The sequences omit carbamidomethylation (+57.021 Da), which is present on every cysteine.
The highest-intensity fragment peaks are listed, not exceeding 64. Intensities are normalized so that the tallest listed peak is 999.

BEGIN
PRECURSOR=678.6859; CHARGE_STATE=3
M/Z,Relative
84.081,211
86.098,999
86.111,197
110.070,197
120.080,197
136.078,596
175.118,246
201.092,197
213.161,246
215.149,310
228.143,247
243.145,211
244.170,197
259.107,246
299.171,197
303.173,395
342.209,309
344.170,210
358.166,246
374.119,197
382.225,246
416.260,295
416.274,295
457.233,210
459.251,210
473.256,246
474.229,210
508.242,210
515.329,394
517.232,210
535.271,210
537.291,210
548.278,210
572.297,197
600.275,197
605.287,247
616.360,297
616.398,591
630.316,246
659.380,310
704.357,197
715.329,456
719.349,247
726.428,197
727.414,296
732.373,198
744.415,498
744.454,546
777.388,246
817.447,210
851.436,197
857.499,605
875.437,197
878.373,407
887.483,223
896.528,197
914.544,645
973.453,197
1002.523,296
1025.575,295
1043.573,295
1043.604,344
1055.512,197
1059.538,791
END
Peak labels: y1 +R (175.118), y2 +Q (303.173), y3 +I (416.260), y4 +V (515.329), y8 (914.544), y9 +E (1043.573), b2 +VL (213.161), b4 +DE (457.233), b7 +EEY (878.373), y6-18 (726.428), y6-17 (727.414), y8-18 (896.528), y9-18 (1025.575), b8-18 (973.453), GLQ internal (299.171), DEE internal (374.119), immonium L/I (86.098), immonium Y (136.078)
Matches:
1. VLDEEEYIEGLQTVIQR (prob. 99%)
Chemical formula: C89H144N22O32 | Precursor mass error: +2.0 ppm | Share of listed intensity explained: 33% | Protein: Splicing factor ESS-2 homolog (ESS2, Q96DF8) | Organism: Homo sapiens | Order not fixed by the main ion series: V1-L2, D3-E4, E5-Y7, G10-T13

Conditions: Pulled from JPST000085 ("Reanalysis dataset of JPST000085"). The material is from Homo sapiens. Deep single-shot proteome profiling of a human induced pluripotent stem cell line using a two-meter monolithic silica C18 capillary column without prefractionation. There are no experimental groups; runs appear to be repeated analyses of three samples. Digestion: trypsin. The measurements were made on TripleTOF 5600.